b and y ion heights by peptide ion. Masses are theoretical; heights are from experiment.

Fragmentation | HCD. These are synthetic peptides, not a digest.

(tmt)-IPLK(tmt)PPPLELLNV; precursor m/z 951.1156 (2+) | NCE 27
232.13 / 60 [y2]
343.25 / 750 [b1]
345.21 / 30 [y3]
458.30 / 10 [y4]
553.39 / 40 [b3]
657.95 / 70 [b8^2]
722.47 / 330 [b9^2]
779.01 / 670 [b10^2]
779.99 / 80 [y12^2]
797.48 / 10 [y7]
835.55 / 1000 [b11^2]
892.58 / 620 [b12^2]
894.53 / 50 [y8]
910.65 / 650 [b4]
991.58 / 530 [y9]
1007.70 / 20 [b5]
1314.89 / 10 [b8]
1348.84 / 30 [y10]
1443.93 / 30 [b9]
1557.02 / 20 [b10]
1558.98 / 230 [y12]
1670.10 / 10 [b11]

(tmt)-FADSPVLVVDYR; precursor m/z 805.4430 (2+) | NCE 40
175.12 / 170 [y1]
338.18 / 1000 [y2]
377.24 / 140 [b1]
448.28 / 60 [b2]
453.21 / 30 [y3]
563.30 / 310 [b3]
650.33 / 150 [b4]
651.35 / 40 [y5]
747.39 / 40 [b5]
846.46 / 200 [b6]
959.54 / 120 [b7]
960.55 / 60 [y8]
1047.58 / 140 [y9]
1058.61 / 30 [b8]
1162.61 / 30 [y10]
1233.65 / 20 [y11]
1272.70 / 40 [b10]

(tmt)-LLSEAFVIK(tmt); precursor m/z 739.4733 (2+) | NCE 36
343.25 / 1000 [b1]
376.28 / 960 [y1]
456.34 / 640 [b2]
489.36 / 700 [y2]
543.37 / 280 [b3]
588.43 / 390 [y3]
672.41 / 550 [b4]
735.50 / 460 [y4]
743.45 / 670 [b5]
806.53 / 420 [y5]
890.52 / 740 [b6]
935.58 / 190 [y6]
989.59 / 680 [b7]
1022.61 / 510 [y7]
1102.67 / 310 [b8]
1135.69 / 500 [y8]

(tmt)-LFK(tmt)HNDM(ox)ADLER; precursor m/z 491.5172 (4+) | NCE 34
175.12 / 230 [y1]
304.16 / 60 [y2]
328.88 / 100 [b4^3]
343.25 / 40 [b1]
366.90 / 230 [b5^3]
405.24 / 1000 [b6^3]
417.25 / 250 [y3]
424.29 / 600 [b3^2]
454.25 / 160 [b7^3]
477.93 / 30 [b8^3]
492.82 / 500 [b4^2]
516.27 / 110 [b9^3]
532.27 / 250 [y4]
549.84 / 90 [b5^2]
596.98 / 10 [b11^3]
603.31 / 240 [y5]
607.36 / 110 [b6^2]
750.35 / 30 [y6]
773.91 / 20 [b9^2]
865.37 / 20 [y7]

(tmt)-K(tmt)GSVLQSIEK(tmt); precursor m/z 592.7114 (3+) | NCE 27
294.22 / 30 [b1^2]
309.70 / 10 [y3^2]
366.24 / 70 [b3^2]
376.28 / 220 [y1]
415.78 / 270 [b4^2]
417.25 / 40 [y5^2]
472.32 / 660 [b5^2]
505.32 / 450 [y2]
536.35 / 1000 [b6^2]
579.87 / 630 [b7^2]
618.40 / 250 [y3]
636.41 / 390 [b8^2]
700.93 / 180 [b9^2]
705.43 / 330 [y4]
830.55 / 40 [b4]
833.49 / 140 [y5]
943.63 / 50 [b5]
946.58 / 60 [y6]

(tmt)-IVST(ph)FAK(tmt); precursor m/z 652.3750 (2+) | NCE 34
343.25 / 330 [b1]
376.28 / 220 [y1]
442.32 / 150 [b2]
447.31 / 90 [y2]
529.35 / 60 [b3]
594.38 / 1000 [y3]
928.47 / 10 [b6]
961.50 / 40 [y6]

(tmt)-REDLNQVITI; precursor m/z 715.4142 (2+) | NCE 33
132.10 / 20 [y1]
233.15 / 190 [y2]
346.23 / 20 [y3]
429.24 / 40 [b5^2]
493.27 / 720 [b6^2]
515.31 / 10 [b2]
542.80 / 1000 [b7^2]
599.34 / 760 [b8^2]
630.34 / 80 [b3]
649.87 / 290 [b9^2]
743.42 / 10 [b4]
857.47 / 30 [b5]
985.53 / 90 [b6]
1084.59 / 140 [b7]
1197.68 / 90 [b8]

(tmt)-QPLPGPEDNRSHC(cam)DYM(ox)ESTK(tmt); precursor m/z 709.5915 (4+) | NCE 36
239.17 / 10 [y2^2]
358.23 / 1000 [b1]
376.28 / 270 [y1]
420.72 / 20 [y5^2]
455.28 / 100 [b2]
477.32 / 370 [y2]
519.94 / 20 [b12^3]
564.36 / 540 [y3]
568.37 / 570 [b3]
573.28 / 30 [b13^3]
591.60 / 10 [y12^3]
611.62 / 600 [b14^3]
665.98 / 120 [b15^3]
667.36 / 50 [b10^2]
693.40 / 490 [y4]
710.87 / 50 [b11^2]
714.99 / 140 [b16^3]
722.44 / 190 [b5]
724.32 / 20 [y16^3]
756.67 / 70 [y17^3]
758.00 / 40 [b17^3]
779.40 / 210 [b12^2]
787.01 / 20 [b18^3]
840.43 / 90 [y5]
859.42 / 30 [b13^2]
886.90 / 30 [y12^2]
916.93 / 310 [b14^2]
944.41 / 20 [y13^2]
948.54 / 20 [b7]
998.46 / 100 [b15^2]
1003.50 / 40 [y6]
1008.93 / 10 [y14^2]
1057.46 / 30 [y15^2]
1063.56 / 90 [b8]
1071.98 / 10 [b16^2]
1085.97 / 50 [y16^2]
1118.52 / 20 [y7]
1134.50 / 80 [y17^2]

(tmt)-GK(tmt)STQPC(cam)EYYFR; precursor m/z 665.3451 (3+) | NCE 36
175.12 / 590 [y1]
287.19 / 40 [b1]
322.19 / 90 [y2]
322.73 / 60 [b2^2]
366.24 / 90 [b3^2]
416.77 / 310 [b4^2]
480.80 / 1000 [b5^2]
485.25 / 80 [y3]
517.72 / 100 [y7^2]
529.32 / 40 [b6^2]
609.34 / 220 [b7^2]
644.45 / 20 [b2]
648.31 / 340 [y4]
673.86 / 810 [b8^2]
731.48 / 30 [b3]
755.39 / 480 [b9^2]
777.36 / 120 [y5]
832.53 / 50 [b4]
836.92 / 150 [b10^2]
854.42 / 40 [y11^2]
910.46 / 200 [b11^2]
937.39 / 160 [y6]
960.59 / 160 [b5]
1034.44 / 800 [y7]
1162.50 / 90 [y8]
1263.55 / 60 [y9]
1346.71 / 10 [b8]
1350.58 / 90 [y10]

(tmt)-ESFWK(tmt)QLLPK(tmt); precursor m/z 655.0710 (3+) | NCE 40
237.17 / 10 [y2^2]
359.21 / 150 [b1]
376.28 / 200 [y1]
446.24 / 100 [b2]
473.33 / 1000 [y2]
568.83 / 190 [b5^2]
586.41 / 160 [y3]
592.91 / 50 [y6^2]
593.31 / 140 [b3]
632.86 / 450 [b6^2]
685.95 / 40 [y7^2]
689.40 / 300 [b7^2]
699.50 / 70 [y4]
745.94 / 180 [b8^2]
759.48 / 30 [y8^2]
779.39 / 100 [b4]
803.00 / 60 [y9^2]
827.56 / 60 [y5]
1136.65 / 30 [b5]
1184.81 / 10 [y6]
1264.71 / 60 [b6]
1377.79 / 40 [b7]
1490.88 / 30 [b8]